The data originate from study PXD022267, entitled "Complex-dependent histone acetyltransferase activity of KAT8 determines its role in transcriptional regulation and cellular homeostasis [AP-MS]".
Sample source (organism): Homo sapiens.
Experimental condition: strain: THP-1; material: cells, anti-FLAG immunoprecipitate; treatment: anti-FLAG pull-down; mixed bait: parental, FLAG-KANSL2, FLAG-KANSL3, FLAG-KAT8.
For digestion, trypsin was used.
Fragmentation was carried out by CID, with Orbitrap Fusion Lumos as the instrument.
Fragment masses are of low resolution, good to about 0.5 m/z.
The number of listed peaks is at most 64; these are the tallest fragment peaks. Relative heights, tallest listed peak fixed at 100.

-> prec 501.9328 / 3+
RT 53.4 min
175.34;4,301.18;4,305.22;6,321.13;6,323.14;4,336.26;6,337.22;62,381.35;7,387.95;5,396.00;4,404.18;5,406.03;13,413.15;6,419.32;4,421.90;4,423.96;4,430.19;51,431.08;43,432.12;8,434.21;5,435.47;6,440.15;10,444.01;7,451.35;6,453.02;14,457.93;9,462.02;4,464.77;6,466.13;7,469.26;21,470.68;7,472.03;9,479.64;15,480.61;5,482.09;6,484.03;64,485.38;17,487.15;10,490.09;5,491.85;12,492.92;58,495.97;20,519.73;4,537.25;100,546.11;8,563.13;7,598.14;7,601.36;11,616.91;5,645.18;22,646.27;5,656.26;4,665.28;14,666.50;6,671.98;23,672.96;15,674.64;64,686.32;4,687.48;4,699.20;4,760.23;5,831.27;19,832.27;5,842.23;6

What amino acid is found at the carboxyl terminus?
Arginine (R).

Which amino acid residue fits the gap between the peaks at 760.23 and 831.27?
The peaks are 71.04 apart, matching alanine (A) with residue mass 71.04.

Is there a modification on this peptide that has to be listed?
Yes. Modification(s): a TMTpro tag on the N-terminus.

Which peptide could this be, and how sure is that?
[TMTpro]-RPDADVDQQR (confidence 0.99)

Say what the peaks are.
b7^2 = 537.25; b3^2 = 337.22; b5^2 = 430.19; y5 = 645.18; prec-18^3 = 495.97; y7 = 831.27; b6^2 = 479.64; b9^2 = 665.28; b8^2 = 601.36; y4 = 546.11; y7 13C = 832.27; y5 13C = 646.27; y6 = 760.23; y5^2 = 323.14

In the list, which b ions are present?
b3, b5, b6, b7, b8 and b9.